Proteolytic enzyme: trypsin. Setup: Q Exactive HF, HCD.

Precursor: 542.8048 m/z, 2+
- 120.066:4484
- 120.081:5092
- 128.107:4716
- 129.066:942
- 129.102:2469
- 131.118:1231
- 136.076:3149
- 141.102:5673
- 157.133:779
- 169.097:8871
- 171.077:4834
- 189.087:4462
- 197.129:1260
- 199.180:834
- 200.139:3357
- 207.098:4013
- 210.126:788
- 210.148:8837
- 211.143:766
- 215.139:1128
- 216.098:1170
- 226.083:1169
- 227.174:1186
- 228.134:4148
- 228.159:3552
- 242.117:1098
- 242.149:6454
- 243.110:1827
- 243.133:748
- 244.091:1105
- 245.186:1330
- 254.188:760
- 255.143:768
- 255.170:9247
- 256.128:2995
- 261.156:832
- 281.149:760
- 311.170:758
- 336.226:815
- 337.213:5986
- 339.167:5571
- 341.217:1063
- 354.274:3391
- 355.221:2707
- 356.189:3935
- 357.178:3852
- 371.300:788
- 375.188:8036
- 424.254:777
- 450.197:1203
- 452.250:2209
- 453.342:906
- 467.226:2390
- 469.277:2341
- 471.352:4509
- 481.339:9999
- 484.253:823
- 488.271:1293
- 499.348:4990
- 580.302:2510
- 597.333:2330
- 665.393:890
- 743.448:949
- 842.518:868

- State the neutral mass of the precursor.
  It is 1083.595 Da, since (m/z − 1.00728) × 2 gives that value.

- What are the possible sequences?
  GALQNIIPAST
How sure: 99%
Could also be: none found

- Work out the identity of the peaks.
  * 120.066 = y1
* 207.098 = y2
* 375.188 = y4
* 488.271 = y5
* 129.066 = b2
* 242.149 = b3
* 484.253 = b5
* 597.333 = b6
* 189.087 = y2-H2O
* 357.178 = y4-H2O
* 467.226 = b5-NH3
* 256.128 = internal PAS
* 341.217 = internal NII
* 469.277 = internal LQNI